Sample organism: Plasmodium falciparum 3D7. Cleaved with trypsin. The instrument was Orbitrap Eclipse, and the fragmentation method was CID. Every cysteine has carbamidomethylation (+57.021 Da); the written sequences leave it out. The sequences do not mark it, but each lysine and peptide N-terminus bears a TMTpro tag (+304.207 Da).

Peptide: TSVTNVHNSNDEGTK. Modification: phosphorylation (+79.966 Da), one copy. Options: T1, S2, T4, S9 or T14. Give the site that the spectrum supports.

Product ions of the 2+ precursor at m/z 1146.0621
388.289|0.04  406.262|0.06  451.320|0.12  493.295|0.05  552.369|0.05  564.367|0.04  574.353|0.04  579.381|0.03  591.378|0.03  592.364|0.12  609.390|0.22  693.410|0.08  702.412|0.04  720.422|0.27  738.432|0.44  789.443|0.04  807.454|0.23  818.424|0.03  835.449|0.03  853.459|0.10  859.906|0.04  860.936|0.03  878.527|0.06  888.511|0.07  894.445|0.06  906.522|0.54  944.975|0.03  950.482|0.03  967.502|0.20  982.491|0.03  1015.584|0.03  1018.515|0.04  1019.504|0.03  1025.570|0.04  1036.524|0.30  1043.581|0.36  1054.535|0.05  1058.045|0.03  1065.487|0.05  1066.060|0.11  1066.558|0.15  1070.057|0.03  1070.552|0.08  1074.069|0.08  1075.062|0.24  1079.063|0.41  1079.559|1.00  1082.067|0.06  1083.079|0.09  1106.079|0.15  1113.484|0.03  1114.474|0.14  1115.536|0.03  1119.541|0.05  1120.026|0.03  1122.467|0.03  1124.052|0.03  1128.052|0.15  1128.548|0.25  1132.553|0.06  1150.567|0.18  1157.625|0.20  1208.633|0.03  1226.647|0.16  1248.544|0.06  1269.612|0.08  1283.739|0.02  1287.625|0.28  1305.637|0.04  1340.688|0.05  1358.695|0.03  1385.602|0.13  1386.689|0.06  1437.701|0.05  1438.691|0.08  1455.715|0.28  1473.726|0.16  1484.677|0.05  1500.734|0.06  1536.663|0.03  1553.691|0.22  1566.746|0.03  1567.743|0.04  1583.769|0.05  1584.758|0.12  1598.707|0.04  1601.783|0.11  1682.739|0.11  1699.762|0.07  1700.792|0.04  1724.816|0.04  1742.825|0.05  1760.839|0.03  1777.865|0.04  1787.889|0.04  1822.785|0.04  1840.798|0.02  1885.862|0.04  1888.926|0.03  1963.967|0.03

b5 at 807.454, b6 at 906.522 and b7 at 1043.581 can be explained by S9 but not by T4. The evidence from y3 at 609.390, y4 at 738.432 and b11 at 1553.691 fits S9 and not T14. Looking at b5 at 807.454, b6 at 906.522 and b7 at 1043.581, the match is with S9, not with S2. The answer is S9, corresponding to TSVTNVHNS(ph)NDEGTK.

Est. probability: 99%
Fragment ions: b1 406.262 | y1 451.320 | b2 493.295 | y2 552.369 | a3 564.367 | b3-H2O 574.353 | y3-H2O 591.378 | b3 592.364 | y3 609.390 | b4 693.410 | y4-H2O 720.422 | y4 738.432 | b5-H2O 789.443 | b5 807.454 | y5-H2O 835.449 | y5 853.459 | a6 878.527 | b6-H2O 888.511 | y14-H3PO4²⁺ 894.445 | b6 906.522 | y6-NH3 950.482 | y6 967.502 | a7 1015.584 | b7-H2O 1025.570 | y7-H3PO4 1036.524 | b7 1043.581 | y8-H3PO4 1150.567 | b8 1157.625 | b9-H3PO4 1226.647 | y8 1248.544 | y9-H3PO4 1287.625 | b10-H3PO4 1340.688 | y9 1385.602 | y10-H3PO4 1386.689 | b11-H3PO4 1455.715 | y10 1484.677 | y11-H3PO4 1500.734 | b11-NH3 1536.663 | b11 1553.691 | b12-H3PO4 1584.758 | y11 1598.707 | y12-H3PO4 1601.783 | b12 1682.739 | y12 1699.762 | b14-H3PO4 1742.825 | y14-H3PO4 1787.889 | b14-H2O 1822.785 | b14 1840.798 | y14 1885.862